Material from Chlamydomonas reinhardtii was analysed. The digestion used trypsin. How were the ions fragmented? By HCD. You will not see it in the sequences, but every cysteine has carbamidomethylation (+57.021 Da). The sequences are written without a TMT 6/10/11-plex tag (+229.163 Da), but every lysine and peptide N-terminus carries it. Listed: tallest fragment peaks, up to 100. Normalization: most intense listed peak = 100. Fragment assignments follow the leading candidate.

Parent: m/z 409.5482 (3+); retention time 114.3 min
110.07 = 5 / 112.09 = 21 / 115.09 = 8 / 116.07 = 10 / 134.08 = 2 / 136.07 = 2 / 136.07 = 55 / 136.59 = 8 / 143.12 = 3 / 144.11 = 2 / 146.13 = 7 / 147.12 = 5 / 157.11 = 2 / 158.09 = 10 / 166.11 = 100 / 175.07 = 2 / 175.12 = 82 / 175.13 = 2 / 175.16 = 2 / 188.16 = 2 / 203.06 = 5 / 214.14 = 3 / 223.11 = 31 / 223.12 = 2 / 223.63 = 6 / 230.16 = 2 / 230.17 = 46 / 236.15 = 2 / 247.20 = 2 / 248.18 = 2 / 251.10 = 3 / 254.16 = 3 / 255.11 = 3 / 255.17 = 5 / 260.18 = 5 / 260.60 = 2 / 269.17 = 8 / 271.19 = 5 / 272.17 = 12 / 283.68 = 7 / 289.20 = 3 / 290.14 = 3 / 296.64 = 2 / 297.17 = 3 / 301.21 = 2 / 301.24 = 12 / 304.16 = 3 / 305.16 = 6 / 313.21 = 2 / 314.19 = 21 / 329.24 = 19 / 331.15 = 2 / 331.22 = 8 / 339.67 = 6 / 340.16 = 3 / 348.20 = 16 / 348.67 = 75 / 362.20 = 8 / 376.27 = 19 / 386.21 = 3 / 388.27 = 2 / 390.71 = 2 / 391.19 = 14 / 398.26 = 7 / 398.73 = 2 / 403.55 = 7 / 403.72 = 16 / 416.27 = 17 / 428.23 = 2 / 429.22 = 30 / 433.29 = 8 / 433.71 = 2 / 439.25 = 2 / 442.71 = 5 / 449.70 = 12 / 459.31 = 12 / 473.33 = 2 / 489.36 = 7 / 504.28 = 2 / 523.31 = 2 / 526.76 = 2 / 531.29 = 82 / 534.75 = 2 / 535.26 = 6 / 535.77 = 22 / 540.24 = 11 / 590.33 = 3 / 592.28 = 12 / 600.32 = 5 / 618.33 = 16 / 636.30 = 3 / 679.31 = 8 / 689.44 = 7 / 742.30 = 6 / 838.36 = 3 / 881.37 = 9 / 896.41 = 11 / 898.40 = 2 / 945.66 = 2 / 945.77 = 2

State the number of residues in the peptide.
It has 8 residues.

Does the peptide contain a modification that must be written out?
No.

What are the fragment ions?
175.12  y1
331.22  y2
166.11  y2++
223.63  y3++
305.16  y4++
348.67  y5++
898.40  y7
449.70  y7++
329.24  b1
416.27  b2
531.29  b3
618.33  b4
896.41  b6
526.76  b7++
157.11  y1-H2O
158.09  y1-NH3
313.21  y2-H2O
314.19  y2-NH3
428.23  y3-H2O
429.22  y3-NH3
592.28  y4-NH3
296.64  y4-NH3++
679.31  y5-NH3
339.67  y5-H2O++
340.16  y5-NH3++
881.37  y7-NH3
398.26  b2-H2O
600.32  b4-H2O
301.24  a1
388.27  a2
590.33  a4
175.07  internal SD-CO
203.06  internal SD
223.11  internal SY-CO
251.10  internal SY
112.09  imm R-NH3
136.07  imm Y
230.17  tag ion

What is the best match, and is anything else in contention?
VSDSYDRR - 0.99

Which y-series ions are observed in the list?
y1, y2, y3, y4, y5 and y7.

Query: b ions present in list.
b1, b2, b3, b4, b6 and b7.